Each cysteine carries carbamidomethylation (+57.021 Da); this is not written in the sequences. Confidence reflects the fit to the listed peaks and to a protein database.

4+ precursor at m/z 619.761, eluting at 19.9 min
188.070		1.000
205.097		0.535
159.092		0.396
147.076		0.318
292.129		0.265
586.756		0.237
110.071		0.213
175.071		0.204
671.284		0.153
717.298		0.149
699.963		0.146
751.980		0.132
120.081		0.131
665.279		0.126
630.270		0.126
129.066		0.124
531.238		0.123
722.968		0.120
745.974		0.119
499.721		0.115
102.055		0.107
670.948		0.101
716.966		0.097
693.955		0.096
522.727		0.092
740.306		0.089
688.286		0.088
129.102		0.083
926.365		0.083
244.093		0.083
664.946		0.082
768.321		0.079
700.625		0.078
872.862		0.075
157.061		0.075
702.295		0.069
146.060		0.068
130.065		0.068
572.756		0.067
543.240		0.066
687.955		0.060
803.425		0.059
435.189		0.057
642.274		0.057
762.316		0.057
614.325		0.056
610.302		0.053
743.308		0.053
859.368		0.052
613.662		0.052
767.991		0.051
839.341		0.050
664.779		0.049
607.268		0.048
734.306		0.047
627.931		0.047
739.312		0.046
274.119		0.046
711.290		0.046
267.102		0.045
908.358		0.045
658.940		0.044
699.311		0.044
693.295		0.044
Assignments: 205.10 is y1 +W | 292.13 is y2 +S | 926.37 is y8 | 767.99 is y23+++ | 175.07 is b2 +SS | 699.31 is b7 | 522.73 is b12++ | 586.76 is b13++ +Q | 630.27 is b14++ +S | 702.30 is b16++ +SG | 872.86 is b19++ +FGH | 627.93 is b20+++ +H | 670.95 is b21+++ +E | 699.96 is b22+++ +S | 274.12 is y2-H2O | 908.36 is y8-H2O | 157.06 is b2-H2O | 244.09 is b3-H2O | 739.31 is b8-NH3 | 664.78 is b15-H2O++ | 665.28 is b15-NH3++ | 693.30 is b16-H2O++ | 147.08 is a2 | 102.06 is E immonium | 110.07 is H immonium | 120.08 is F immonium | 159.09 is W immonium | 671.28 is b21+++ isotope | 768.32 is y23+++ isotope
Top hit: SSSSGRHGSGSGQSSGFGHHESSSW
P(correct): 0.99
Competing matches: none
Modifications: none
Monoisotopic mass: 2475.0184 Da
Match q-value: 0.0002
Protein: Hornerin (HRNR, Q86YZ3)
Order not fixed by the main ion series: S3-H7, G8-G12, S15-G16, G18-H19

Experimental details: Organism of origin: Homo sapiens. The sample: material: prefrontal cortex, sarkosyl-insoluble filament extract; clinical group: FTLD-TDP type C; extract: sarkosyl-insoluble, chymotrypsin digest; fraction: 2. Proteolysis was carried out with chymotrypsin. Peptides were fragmented with HCD and the spectra were recorded on Q Exactive Plus.